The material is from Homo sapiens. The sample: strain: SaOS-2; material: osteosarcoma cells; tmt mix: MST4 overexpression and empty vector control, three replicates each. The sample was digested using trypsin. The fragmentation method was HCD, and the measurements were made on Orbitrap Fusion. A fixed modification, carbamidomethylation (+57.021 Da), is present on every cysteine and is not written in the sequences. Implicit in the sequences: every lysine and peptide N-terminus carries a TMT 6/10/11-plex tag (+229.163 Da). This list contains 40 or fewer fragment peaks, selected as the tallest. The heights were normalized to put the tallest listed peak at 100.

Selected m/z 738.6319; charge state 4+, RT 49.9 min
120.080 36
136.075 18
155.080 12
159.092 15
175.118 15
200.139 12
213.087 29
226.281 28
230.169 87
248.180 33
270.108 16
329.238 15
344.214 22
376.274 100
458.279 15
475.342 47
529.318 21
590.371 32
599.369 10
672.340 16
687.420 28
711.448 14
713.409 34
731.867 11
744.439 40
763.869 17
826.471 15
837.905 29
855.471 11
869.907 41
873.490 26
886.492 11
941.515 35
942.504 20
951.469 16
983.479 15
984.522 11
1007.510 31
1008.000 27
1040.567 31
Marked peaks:
y1 +K: 376.274
y2 +V: 475.342
y3 +D: 590.371
y4 +P: 687.420
y4 2+: 344.214
y5 +G: 744.439
y6 +E: 873.490
b1 +V: 329.238
b2 +E: 458.279
b3 +A: 529.318
b5 +PS: 713.409
b6 +L: 826.471
b7 +D: 941.515
b8 +V: 1040.567
b12 2+: 763.869
b14 2+ +PD: 869.907
b16 2+ +IN: 983.479
y6-H2O: 855.471
internal-GP: 155.080
internal-PD: 213.087
internal-GPD: 270.108
cleaved tag: 230.169
Matches:
  VEAPSLDVHM(ox)DSPDINIEGPDVK, secure
Formula: C122[13C]8H209N29[15N]2O44S
Error: -0.5 ppm
Explained intensity: 66%
Cleavages seen: 16 of 22
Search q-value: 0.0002
Source protein: Neuroblast differentiation-associated protein AHNAK (AHNAK, Q09666)
Location: 4949-4971
Neutral mass: 2950.498 Da